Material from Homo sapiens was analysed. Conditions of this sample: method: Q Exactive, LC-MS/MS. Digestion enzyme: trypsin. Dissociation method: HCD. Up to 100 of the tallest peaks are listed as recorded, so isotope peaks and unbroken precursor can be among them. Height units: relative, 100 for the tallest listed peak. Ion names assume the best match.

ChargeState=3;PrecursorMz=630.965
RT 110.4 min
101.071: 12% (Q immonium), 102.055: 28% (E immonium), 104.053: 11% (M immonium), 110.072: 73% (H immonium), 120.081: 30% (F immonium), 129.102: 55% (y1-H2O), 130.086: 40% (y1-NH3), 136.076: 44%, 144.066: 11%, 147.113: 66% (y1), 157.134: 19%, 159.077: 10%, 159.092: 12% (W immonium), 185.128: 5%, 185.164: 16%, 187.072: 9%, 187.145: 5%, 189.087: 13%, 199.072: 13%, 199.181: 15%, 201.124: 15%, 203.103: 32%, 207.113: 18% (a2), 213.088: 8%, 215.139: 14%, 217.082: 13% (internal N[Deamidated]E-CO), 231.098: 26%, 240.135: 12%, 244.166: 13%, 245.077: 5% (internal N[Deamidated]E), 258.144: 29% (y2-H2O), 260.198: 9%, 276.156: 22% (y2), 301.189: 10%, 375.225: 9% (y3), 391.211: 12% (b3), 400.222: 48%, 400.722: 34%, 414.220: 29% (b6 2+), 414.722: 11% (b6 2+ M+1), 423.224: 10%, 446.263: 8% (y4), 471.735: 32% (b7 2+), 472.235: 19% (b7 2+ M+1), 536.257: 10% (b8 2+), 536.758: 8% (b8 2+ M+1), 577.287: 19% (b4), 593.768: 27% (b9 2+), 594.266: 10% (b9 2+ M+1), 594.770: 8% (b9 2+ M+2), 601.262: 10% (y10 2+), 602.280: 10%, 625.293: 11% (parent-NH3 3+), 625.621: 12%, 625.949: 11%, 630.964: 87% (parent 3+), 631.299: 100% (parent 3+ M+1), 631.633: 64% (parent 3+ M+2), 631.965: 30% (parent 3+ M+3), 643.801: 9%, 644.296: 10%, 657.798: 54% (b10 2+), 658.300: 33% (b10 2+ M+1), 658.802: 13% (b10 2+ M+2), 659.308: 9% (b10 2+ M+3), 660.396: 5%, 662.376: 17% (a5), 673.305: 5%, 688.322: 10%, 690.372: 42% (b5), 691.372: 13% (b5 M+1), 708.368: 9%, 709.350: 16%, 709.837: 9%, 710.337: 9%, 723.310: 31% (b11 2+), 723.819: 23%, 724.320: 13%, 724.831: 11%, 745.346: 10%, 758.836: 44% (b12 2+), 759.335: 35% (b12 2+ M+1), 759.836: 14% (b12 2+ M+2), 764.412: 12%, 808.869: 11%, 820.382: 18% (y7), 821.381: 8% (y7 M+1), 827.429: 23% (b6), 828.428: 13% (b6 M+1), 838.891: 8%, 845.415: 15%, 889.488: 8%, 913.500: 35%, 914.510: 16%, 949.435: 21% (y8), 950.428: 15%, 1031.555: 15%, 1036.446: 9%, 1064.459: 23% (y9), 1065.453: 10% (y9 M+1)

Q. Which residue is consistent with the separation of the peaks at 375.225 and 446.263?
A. The gap equals 71.038 and corresponds to alanine (A), which has a residue mass of 71.037.

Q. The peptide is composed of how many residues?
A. 15 residues long.

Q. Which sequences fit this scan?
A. SFRWLHN[Deamidated]EDQMAVEK
Confidence in the match: 99%

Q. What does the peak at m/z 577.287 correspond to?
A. The signal at m/z 577.287 corresponds to b4, namely the first 4 residues (SFRW), charge 1+.

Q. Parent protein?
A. Transaldolase (TALDO1, P37837), residues 293 to 307.

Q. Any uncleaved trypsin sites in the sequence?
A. 1, on the C-terminal side of R3.

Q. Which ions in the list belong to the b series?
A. b3, b4, b5, b6, b7, b8, b9, b10, b11 and b12.